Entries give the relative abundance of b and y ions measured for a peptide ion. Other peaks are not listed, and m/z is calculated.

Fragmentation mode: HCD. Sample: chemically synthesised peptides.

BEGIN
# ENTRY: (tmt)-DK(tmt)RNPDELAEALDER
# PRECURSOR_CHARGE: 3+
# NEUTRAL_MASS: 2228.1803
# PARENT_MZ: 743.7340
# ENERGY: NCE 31
Ion m/z    int        Ion
--------------------------------
175.119    10         y1
304.162    66         y2
345.197    7          b1
429.782    3          b3²⁺
486.803    5          b4²⁺
592.843    30         b6²⁺
603.310    4          y5
657.364    7          b7²⁺
713.906    3          b8²⁺
749.425    3          b9²⁺
813.946    8          b10²⁺
849.465    8          b11²⁺
906.007    4          b12²⁺
916.473    3          y8
943.003    10         y14²⁺
963.520    100        b13²⁺
1028.042   11         b14²⁺
1045.516   9          y9
1257.596   3          y11
END

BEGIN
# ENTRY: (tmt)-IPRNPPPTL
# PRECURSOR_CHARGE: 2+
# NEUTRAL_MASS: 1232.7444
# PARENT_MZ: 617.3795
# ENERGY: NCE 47
Ion m/z    int        Ion
--------------------------------
132.102    2          y1
233.150    10         y2
330.202    27         y3
343.254    100        b1
355.729    18         b4²⁺
404.256    23         b5²⁺
427.255    74         y4
440.307    4          b2
452.782    18         b6²⁺
501.308    3          b7²⁺
524.308    29         y5
551.832    1          b8²⁺
596.408    6          b3
710.451    5          b4
807.504    1          b5
891.505    13         y8
END

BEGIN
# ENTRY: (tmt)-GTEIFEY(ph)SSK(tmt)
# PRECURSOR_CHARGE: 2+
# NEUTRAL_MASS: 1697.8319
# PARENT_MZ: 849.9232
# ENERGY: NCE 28
Ion m/z    int        Ion
--------------------------------
287.192    20         b1
376.276    43         y1
388.239    26         b2
463.308    20         y2
517.282    94         b3
550.340    27         y3
630.366    100        b4
777.434    38         b5
793.369    43         y4
906.477    35         b6
922.412    23         y5
1069.480   77         y6
1149.507   10         b7
1182.565   34         y7
1236.539   8          b8
1311.607   7          y8
1323.571   8          b9
1412.655   7          y9
END

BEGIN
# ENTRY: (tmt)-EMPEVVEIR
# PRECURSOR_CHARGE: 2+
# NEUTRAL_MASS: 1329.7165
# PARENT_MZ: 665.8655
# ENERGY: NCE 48
Ion m/z    int        Ion
--------------------------------
175.119    87         y1
288.203    72         y2
359.213    100        b1
417.246    4          y3
490.253    48         b2
516.314    3          y4
587.306    6          b3
615.382    7          y5
716.349    47         b4
744.425    2          y6
815.417    12         b5
841.478    4          y7
914.485    2          b6
972.518    3          y8
END

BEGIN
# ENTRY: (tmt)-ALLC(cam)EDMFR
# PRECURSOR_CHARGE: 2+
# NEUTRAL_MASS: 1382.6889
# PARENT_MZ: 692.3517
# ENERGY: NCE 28
Ion m/z    int        Ion
--------------------------------
175.119    31         y1
301.207    24         b1
322.187    5          y2
414.291    22         b2
453.228    100        y3
527.375    20         b3
568.255    18         y4
687.406    9          b4
697.297    4          y5
816.449    15         b5
857.328    12         y6
931.476    78         b6
970.412    12         y7
1062.516   20         b7
1083.496   14         y8
1209.585   11         b8
END

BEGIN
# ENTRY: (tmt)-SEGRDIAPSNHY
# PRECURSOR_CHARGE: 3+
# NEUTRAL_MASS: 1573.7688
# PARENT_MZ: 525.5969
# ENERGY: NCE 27
Ion m/z    int        Ion
--------------------------------
182.081    3          y1
319.140    7          y2
330.187    1          b4²⁺
387.701    5          b5²⁺
444.243    1          b6²⁺
446.245    5          b2
479.761    4          b7²⁺
565.273    6          y10²⁺
571.804    6          b9²⁺
617.268    4          y5
628.825    100        b10²⁺
688.305    2          y6
697.355    11         b11²⁺
801.389    1          y7
END

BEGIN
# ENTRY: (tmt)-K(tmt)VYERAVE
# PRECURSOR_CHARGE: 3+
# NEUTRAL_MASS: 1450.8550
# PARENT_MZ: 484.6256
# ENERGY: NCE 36
Ion m/z    int        Ion
--------------------------------
148.060    59         y1
247.129    21         y2
294.218    50         b1²⁺
343.752    56         b2²⁺
425.284    76         b3²⁺
474.267    41         y4
489.805    100        b4²⁺
766.373    56         y6
865.441    85         y7
END

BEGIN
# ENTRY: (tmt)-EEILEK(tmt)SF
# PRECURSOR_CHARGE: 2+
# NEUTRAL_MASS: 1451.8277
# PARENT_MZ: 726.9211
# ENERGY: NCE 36
Ion m/z    int        Ion
--------------------------------
359.213    39         b1
488.255    100        b2
600.866    54         b6²⁺
601.339    85         b3
610.376    61         y3
644.382    26         b7²⁺
714.424    60         b4
739.419    42         y4
843.466    70         b5
852.503    74         y5
965.587    38         y6
1094.630   34         y7
END

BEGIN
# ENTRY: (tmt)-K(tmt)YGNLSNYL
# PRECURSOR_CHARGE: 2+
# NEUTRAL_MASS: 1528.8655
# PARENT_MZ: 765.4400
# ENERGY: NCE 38
Ion m/z    int        Ion
--------------------------------
132.102    1          y1
295.165    13         y2
461.282    57         b4²⁺
517.824    35         b5²⁺
561.340    58         b6²⁺
587.428    12         b1
618.361    100        b7²⁺
699.893    12         b8²⁺
750.491    3          b2
807.513    3          b3
921.556    13         b4
1034.640   6          b5
1121.672   5          b6
1235.715   9          b7
END

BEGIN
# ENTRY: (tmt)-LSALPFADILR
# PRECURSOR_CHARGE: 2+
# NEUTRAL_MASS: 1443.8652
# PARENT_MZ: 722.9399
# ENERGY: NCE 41
Ion m/z    int        Ion
--------------------------------
175.119    74         y1
288.203    11         y2
343.254    34         b1
401.287    88         y3
430.286    44         b2
501.323    83         b3
614.407    100        b4
711.460    2          b5
734.420    4          y6
831.472    36         y7
858.529    8          b6
929.566    3          b7
944.556    8          y8
1015.594   9          y9
1044.593   31         b8
1102.625   27         y10
1157.677   2          b9
END

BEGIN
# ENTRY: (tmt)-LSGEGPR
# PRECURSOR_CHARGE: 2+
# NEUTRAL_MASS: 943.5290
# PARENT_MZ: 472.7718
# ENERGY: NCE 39
Ion m/z    int        Ion
--------------------------------
175.119    85         y1
272.172    11         y2
329.193    100        y3
343.254    24         b1
430.286    12         b2
458.236    14         y4
487.308    20         b3
515.257    5          y5
602.289    29         y6
616.350    62         b4
673.372    52         b5
END

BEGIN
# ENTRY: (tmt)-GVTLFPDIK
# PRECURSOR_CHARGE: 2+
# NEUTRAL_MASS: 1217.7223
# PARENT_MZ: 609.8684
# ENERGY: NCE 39
Ion m/z    int        Ion
--------------------------------
147.113    41         y1
260.197    52         y2
287.192    6          b1
375.224    4          y3
386.260    16         b2
472.277    24         y4
487.308    46         b3
600.392    100        b4
619.345    3          y5
747.460    76         b5
959.540    64         b7
1072.624   2          b8
END

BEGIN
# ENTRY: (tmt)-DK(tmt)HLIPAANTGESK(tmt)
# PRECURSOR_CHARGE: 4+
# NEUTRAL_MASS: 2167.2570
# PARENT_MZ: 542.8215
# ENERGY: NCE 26
Ion m/z    int        Ion
--------------------------------
232.158    5          y2²⁺
325.190    2          y4²⁺
355.899    4          b5³⁺
375.713    9          y5²⁺
376.276    32         y1
388.250    2          b6³⁺
411.929    10         b7³⁺
420.261    3          b3²⁺
435.608    9          b8³⁺
463.308    84         y2
473.622    31         b9³⁺
476.803    11         b4²⁺
507.305    40         b10³⁺
526.312    9          b11³⁺
533.345    100        b5²⁺
552.298    6          y9²⁺
569.326    14         b12³⁺
592.350    37         y3
598.337    4          b13³⁺
617.390    20         b7²⁺
649.372    52         y4
652.908    44         b8²⁺
709.930    51         b9²⁺
750.419    8          y5
760.453    10         b10²⁺
788.964    9          b11²⁺
853.486    2          b12²⁺
864.462    2          y6
1065.682   3          b5
END

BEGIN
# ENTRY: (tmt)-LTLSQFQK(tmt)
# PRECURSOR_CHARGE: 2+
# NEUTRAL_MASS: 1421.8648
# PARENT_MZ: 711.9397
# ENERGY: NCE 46
Ion m/z    int        Ion
--------------------------------
343.254    100        b1
376.276    52         y1
444.302    92         b2
504.334    30         y2
557.386    40         b3
644.418    35         b4
651.403    31         y3
772.477    24         b5
779.461    8          y4
866.493    15         y5
919.545    7          b6
979.577    5          y6
1047.604   2          b7
1080.625   4          y7
END